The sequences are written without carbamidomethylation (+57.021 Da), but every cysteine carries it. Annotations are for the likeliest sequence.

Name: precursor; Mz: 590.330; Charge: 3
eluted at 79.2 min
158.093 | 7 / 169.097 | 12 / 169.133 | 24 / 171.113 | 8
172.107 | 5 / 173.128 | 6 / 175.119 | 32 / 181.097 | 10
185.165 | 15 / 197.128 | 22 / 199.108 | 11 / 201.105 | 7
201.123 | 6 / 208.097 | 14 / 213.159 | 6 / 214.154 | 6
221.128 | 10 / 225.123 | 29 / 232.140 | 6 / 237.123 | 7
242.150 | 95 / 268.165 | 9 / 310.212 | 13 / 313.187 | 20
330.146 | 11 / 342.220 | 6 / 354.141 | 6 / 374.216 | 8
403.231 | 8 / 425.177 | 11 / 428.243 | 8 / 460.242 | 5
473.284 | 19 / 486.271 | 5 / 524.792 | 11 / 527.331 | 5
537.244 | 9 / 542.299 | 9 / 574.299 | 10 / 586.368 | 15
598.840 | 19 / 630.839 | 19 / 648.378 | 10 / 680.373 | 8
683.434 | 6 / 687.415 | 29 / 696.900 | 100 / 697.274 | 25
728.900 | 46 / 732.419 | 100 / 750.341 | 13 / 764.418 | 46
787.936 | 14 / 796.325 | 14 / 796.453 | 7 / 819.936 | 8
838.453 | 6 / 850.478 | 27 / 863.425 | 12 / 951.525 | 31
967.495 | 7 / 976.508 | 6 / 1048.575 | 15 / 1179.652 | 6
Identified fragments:
- 696.900: y13-CH4SO^2+
- 732.419: y14-CH4SO^2+
- 242.150: b2
- 728.900: y13^2+
- 764.418: y14^2+
- 175.119: y1
- 225.123: b2-NH3
- 313.187: b3
- 598.840: y11-CH4SO^2+
- 630.839: y11^2+
- 310.212: PVL internal
- 648.378: y12-CH4SO^2+
- 574.299: y10^2+
- 542.299: y10-CH4SO^2+
- 268.165: APV internal
- 428.243: y8-CH4SO^2+
- 819.936: y15-NH3^2+
- 680.373: y12^2+
- 374.216: y6^2+
- 158.093: y1-NH3
- 342.220: y6-CH4SO^2+
- 232.140: y2
- 683.434: y6-CH4SO
- 214.154: a2
- 460.242: y8^2+
- 486.271: y13^3+
- 527.331: y5-CH4SO
Sequence: LQAPVLVEGDRM[Oxidation]IVGR
Confidence in the match: very high, 99%
Close rivals: -
Mods: oxidation on M12 | Formula: C76H133N23O23S | Calculated mass: 1767.9665 Da | Matched intensity: 58% | Source protein: Glyceraldehyde-3-phosphate dehydrogenase (gap-1, Q5LVK0) | Protein positions: 56-71 | Residues the ladder does not order: L1-Q2, V7-E8, G9-D10, R11-V14
Probably mixed in: MPTYTIGQLR [z=2] - b3 330.146, y4 473.284, y5 586.368, y6 687.415, y7 850.478, y8 951.525, y9 1048.575

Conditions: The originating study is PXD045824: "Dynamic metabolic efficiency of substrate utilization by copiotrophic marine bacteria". Organisms in this study: Alteromonas macleodii and Ruegeria pomeroyi DSS-3. The sample: strain: DSS-3; material: cells; medium: glucose + acetate. Peptides were generated by digestion with trypsin. The instrument used was Orbitrap Fusion.